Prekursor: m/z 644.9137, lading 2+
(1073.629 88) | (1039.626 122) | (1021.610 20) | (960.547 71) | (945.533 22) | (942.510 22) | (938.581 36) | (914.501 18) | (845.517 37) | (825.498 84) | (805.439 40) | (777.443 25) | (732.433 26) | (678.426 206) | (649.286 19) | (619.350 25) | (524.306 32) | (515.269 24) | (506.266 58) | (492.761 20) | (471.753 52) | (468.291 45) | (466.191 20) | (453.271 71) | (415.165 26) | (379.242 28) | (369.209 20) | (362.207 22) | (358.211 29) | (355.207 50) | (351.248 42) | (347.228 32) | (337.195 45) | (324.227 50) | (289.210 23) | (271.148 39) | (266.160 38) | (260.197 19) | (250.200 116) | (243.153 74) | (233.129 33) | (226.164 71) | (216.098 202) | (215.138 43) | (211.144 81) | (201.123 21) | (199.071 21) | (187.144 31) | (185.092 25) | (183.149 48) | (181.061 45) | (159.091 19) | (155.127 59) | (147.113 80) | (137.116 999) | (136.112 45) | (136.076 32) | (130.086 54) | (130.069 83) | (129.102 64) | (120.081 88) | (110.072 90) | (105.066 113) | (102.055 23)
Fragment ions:
ion	m/z
y1-H2O	137.116
y6	678.426
y9	1039.626
b2	250.200
F immonium	120.081
y7	825.498
y2	226.164
int. PLIE	453.271
y1	155.127
int. PLI	324.227
y3	355.207
y3-H2O	337.195
y4	468.291
b3	351.248
y8	938.581
int. PLIEA	524.306
int. LFP	358.211
E immonium	102.055
int. TLF	362.207
y9-H2O	1021.610
Sequence: IK(+8)TLFPLIEAK(+8) [99%]
Elemental formula: C50[13C]12H105N9[15N]4O15; Precursor error: -0.7 ppm; Intensity explained: 53%; Source protein: X-ray repair cross-complementing protein 5 (XRCC5, P13010); Species: Homo sapiens; Residues whose order the peaks leave open: I1-K2, P6-L7

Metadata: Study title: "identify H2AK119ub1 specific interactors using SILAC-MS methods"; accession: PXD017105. The sample material stems from Homo sapiens. Digestion: trypsin. Which instrument and fragmentation? Q Exactive and HCD.